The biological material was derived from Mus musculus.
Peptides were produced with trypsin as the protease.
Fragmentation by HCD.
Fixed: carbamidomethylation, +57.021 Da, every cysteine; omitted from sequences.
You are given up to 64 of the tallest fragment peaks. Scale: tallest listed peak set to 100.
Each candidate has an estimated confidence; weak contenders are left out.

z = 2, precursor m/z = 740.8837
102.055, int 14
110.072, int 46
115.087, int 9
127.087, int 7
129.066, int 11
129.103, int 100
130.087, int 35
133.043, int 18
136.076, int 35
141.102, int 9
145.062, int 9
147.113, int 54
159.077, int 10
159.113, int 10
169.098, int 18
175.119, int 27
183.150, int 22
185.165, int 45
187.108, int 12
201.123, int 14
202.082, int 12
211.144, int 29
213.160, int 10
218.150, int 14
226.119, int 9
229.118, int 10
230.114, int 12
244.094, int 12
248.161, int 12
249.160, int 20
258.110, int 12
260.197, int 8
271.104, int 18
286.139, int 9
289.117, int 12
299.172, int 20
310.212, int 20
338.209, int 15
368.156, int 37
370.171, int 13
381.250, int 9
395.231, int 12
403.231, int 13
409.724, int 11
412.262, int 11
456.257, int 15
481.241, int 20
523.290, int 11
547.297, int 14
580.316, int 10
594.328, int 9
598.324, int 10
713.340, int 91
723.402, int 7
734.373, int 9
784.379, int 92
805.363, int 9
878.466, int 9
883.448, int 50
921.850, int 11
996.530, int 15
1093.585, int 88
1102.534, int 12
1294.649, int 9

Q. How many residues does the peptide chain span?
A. Number of residues: 15.

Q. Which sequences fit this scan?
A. {"VSGGSPLVAPCPSPR": 0.99}

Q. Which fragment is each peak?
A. 133.04 Imm-C(cam) | 159.11 a2 | 169.10 b2-H2O | 175.12 y1 | 187.11 b2 | 202.08 internal SGG | 226.12 b3-H2O | 289.12 internal SGGS | 310.21 internal PLV | 370.17 b5-H2O | 381.25 internal PLVA | 456.26 y4 | 547.30 y10 2+ | 580.32 b7-H2O | 598.32 b7 | 713.34 y6 | 784.38 y7 | 883.45 y8 | 996.53 y9 | 1093.59 y10 | 1294.65 y13

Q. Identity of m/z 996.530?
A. Assignment for m/z 996.530: y9, i.e. the last 9 residues (LVAPCPSPR), charge 1+.

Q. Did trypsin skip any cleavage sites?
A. Missed sites: 0.

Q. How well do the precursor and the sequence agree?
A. The error is +1.7 ppm, given a calculated m/z of 740.8825.